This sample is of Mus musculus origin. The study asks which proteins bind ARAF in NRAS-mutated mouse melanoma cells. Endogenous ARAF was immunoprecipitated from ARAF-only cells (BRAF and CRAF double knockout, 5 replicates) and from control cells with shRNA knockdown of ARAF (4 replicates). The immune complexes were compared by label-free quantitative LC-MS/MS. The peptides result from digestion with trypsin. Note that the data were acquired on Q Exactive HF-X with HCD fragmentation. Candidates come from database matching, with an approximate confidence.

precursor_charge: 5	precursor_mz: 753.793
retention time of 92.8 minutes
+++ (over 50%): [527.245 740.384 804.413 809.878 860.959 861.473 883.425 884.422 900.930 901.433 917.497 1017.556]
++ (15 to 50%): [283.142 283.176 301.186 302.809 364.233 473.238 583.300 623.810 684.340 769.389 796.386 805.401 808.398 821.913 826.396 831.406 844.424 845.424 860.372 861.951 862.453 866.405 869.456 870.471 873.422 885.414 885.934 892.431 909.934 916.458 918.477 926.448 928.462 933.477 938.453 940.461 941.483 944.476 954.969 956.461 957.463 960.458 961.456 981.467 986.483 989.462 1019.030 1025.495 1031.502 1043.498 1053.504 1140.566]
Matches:
- HIQHTLVDSQSQEDISLLLQLVQNRDFQNAFK	90%
Mods: none | Formula: C165H262N48O53 | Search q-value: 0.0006 | From protein: Protein PALS1 (Pals1, Q9JLB2) | Organism: Mus musculus
Explained peaks: 740.38 y12++, 804.41 y13++ +Q, 860.96 y14++ +L, 917.50 y15++ +L, 1017.56 y17++ +SL, 869.46 y22+++, 623.81 b11++, 809.88 b14++ +QED, 866.41 b15++ +I, 909.93 b16++ +S, 900.93 b16-H2O++, 901.43 b16-NH3++, 957.46 b17-H2O++